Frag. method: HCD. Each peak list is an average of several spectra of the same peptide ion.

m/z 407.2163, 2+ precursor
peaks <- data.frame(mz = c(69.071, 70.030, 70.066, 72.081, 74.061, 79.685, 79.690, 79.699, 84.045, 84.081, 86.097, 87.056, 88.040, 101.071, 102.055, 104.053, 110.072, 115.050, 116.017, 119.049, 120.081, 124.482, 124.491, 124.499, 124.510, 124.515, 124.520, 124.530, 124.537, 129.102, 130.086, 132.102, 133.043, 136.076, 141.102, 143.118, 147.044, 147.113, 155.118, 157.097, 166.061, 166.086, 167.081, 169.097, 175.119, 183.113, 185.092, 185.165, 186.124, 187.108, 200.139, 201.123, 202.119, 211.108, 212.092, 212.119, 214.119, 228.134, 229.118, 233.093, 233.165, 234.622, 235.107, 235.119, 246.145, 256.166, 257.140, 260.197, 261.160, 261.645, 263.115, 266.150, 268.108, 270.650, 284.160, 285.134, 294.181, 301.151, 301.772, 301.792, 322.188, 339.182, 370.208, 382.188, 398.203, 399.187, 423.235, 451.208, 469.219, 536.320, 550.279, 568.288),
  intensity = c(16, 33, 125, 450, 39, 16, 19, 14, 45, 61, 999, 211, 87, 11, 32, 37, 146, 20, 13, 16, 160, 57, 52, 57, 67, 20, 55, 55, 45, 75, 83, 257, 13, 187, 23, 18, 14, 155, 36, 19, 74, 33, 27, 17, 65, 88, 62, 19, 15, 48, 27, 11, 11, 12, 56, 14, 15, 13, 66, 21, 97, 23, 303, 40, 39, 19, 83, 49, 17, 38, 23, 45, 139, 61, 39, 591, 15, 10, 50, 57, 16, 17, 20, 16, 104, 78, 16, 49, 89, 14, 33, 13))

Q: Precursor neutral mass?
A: It comes to 812.418 Da, via (m/z − 1.00728) × 2.

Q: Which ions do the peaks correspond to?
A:
| m/z | ion |
|---|---|
| 132.102 | y1 +L |
| 246.145 | y2 +N |
| 285.134 | b2 +FH |
| 382.188 | b3 +P |
| 469.219 | b4 +S |
| 568.288 | b5 +V |
| 228.134 | y2-H2O |
| 229.118 | y2-NH3 |
| 451.208 | b4-H2O |
| 550.279 | b5-H2O |
| 257.140 | a2 |
| 157.097 | internal PS-CO |
| 167.081 | internal PS-H2O |
| 169.097 | internal SV-H2O |
| 185.092 | internal PS |
| 186.124 | internal VN-CO |
| 187.108 | internal SV |
| 214.119 | internal VN |
| 235.119 | internal HP |
| 266.150 | internal PSV-H2O |
| 284.160 | internal PSV |
| 301.151 | internal SVN |
| 398.203 | internal PSVN |
| 70.066 | P immonium |
| 72.081 | V immonium |
| 86.097 | L/I immonium |
| 87.056 | N immonium |
| 110.072 | H immonium |
| 120.081 | F immonium |

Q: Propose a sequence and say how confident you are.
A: FHPSVNL
Confidence: almost certain
Runners-up: none in contention

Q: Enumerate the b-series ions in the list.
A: b2, b3, b4 and b5.

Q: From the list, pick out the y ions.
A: y1 and y2.